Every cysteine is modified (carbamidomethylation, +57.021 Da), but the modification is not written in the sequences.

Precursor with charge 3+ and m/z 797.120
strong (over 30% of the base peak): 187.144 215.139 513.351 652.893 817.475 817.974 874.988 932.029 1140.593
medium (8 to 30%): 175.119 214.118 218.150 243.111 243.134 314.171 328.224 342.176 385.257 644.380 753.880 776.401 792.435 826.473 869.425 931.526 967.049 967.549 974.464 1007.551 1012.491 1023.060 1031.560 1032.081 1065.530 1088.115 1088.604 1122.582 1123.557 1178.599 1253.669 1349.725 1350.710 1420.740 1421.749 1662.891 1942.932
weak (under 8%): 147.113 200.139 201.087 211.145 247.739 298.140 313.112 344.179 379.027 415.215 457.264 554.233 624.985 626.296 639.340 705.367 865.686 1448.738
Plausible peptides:
* TLLEAIDSIEPPKRPTDKPLR	99%
Mods: none
Calculated mass: 2388.3377 Da
Explained intensity: 60%
Bonds covered: 11 of 20
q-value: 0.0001
Protein match: Elongation factor 1-alpha (A0A6B9ESN0)
Protein positions: 181-201
Protein's organism: Madurella mycetomatis
Order not fixed by the main ion series: T1-L2, S8-E10, P11-R14, P15-D17, P19-L20
Ions assigned: y1 175.119, a2 187.144, int. EA 201.087, int. PL 211.145, b2 215.139, int. LE 243.134, int. LEA 314.171, b3 328.224, y3 385.257, b4 457.264, y4 513.351, y11-NH3^2 644.380, y11^2 652.893, y14^2 817.475, y14^2 isotope 817.974, y7 826.473, y15^2 874.988, y16^2 931.526, y16^2 isotope 932.029, y17^2 967.049, y17^2 isotope 967.549, y18-NH3^2 1023.060, y18^2 1031.560, y19^2 1088.115

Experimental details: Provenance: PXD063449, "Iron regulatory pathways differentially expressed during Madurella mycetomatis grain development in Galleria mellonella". The biological material was derived from Madurella mycetomatis. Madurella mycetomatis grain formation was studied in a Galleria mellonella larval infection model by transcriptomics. Conditions of this sample: strain: MM55; material: mycelia; treatment: iron limitation; time: 7 days; medium: iron-deplete yeast nitrogen base with glucose and glutamine, pH 6.5; extract: SDS lysate, FASP tryptic digest. Cleavage enzyme: trypsin. Mass spectrometer Q Exactive, fragmentation HCD.